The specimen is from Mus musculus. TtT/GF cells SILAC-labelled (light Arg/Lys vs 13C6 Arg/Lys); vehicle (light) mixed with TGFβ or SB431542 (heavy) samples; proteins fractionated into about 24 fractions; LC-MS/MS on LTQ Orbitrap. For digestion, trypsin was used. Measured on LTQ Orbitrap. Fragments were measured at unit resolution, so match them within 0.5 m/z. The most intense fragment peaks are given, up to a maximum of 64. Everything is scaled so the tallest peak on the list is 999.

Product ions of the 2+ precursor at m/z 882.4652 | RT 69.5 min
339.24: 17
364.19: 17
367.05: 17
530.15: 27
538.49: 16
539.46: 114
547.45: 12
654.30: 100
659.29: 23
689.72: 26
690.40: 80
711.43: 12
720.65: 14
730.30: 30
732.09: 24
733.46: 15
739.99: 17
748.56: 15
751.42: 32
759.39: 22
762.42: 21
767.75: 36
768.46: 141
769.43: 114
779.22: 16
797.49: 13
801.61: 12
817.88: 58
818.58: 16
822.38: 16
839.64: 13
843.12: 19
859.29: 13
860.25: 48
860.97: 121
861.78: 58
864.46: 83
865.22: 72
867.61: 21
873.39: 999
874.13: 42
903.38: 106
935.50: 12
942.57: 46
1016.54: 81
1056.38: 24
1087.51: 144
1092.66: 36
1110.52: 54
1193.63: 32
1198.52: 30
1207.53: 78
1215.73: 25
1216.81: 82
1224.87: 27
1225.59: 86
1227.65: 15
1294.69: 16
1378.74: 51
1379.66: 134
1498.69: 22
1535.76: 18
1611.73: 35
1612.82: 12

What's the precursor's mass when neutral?
Result 1762.916 Da; calc: (m/z − 1.00728) × 2.

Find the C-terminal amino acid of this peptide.
Lysine [K].

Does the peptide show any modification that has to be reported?
Yes. What should be reported: a heavy SILAC label on K9 and a heavy SILAC label on K15.

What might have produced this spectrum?
EVGVYEALK(+6.02)DDSWLK(+6.02)
Est. probability: 99%

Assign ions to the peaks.
530.15 b5-H2O
539.46 y4
654.30 y5
659.29 b6-H2O
690.40 y11 2+
730.30 b7-H2O
751.42 y6-H2O
759.39 y13-H2O 2+
768.46 y13 2+
817.88 y14 2+
873.39 precursor-H2O 2+
903.38 y7
1016.54 y8
1087.51 y9
1092.66 b10-H2O
1110.52 b10
1198.52 y10-H2O
1207.53 b11-H2O
1216.81 y10
1225.59 b11
1379.66 y11
1498.69 b13
1611.73 b14
1612.82 b14 M+1

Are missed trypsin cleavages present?
There are none.